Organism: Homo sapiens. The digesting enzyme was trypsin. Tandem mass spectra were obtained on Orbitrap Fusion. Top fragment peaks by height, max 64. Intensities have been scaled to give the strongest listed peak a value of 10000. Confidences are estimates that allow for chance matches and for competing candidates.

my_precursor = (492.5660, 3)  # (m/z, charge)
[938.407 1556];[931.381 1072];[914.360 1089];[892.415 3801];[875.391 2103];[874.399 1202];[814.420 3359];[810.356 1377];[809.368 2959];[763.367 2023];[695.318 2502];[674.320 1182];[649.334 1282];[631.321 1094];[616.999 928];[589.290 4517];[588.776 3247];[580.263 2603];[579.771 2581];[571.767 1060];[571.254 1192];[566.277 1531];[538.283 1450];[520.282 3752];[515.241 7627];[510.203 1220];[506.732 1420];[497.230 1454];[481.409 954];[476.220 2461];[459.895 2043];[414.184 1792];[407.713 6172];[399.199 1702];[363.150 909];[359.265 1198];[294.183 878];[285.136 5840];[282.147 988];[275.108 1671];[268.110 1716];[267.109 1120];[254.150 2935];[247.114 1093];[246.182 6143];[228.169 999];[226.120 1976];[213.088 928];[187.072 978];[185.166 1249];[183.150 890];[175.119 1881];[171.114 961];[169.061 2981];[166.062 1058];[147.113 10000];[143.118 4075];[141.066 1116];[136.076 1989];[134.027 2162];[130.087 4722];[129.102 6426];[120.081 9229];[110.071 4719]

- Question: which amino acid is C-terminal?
  K (lysine).

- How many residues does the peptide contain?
  12 residues in total.

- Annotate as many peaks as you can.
  147.11 -> y(1) +K; 246.18 -> y(2) +V; 359.27 -> y(3) +I; 520.28 -> y(4) +C[+58.0055]; 649.33 -> y(5) +E; 763.37 -> y(6) +N; 892.42 -> y(7) +E; 515.24 -> y(8)^2 +H; 588.78 -> y(9)^2 +F; 187.07 -> b(2) +EG; 414.18 -> b(7)^2; 129.10 -> y(1)-H2O; 130.09 -> y(1)-NH3; 228.17 -> y(2)-H2O; 631.32 -> y(5)-H2O; 874.40 -> y(7)-H2O; 875.39 -> y(7)-NH3; 506.73 -> y(8)-NH3^2; 579.77 -> y(9)-H2O^2; 580.26 -> y(9)-NH3^2; 169.06 -> b(2)-H2O; 282.15 -> b(3)-H2O; 566.28 -> b(5)-H2O; 695.32 -> b(6)-H2O; 809.37 -> b(7)-H2O; 810.36 -> b(7)-NH3; 938.41 -> b(8)-H2O; 143.12 -> internal GL-CO; 171.11 -> internal GL; 247.11 -> internal C[+58.0055]I-CO; 267.11 -> internal HE; 275.11 -> internal C[+58.0055]I; 285.14 -> internal FH; 110.07 -> H immonium; 120.08 -> F immonium

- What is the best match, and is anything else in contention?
  EGLFHENEC[+58.0055]IVK, probability 99%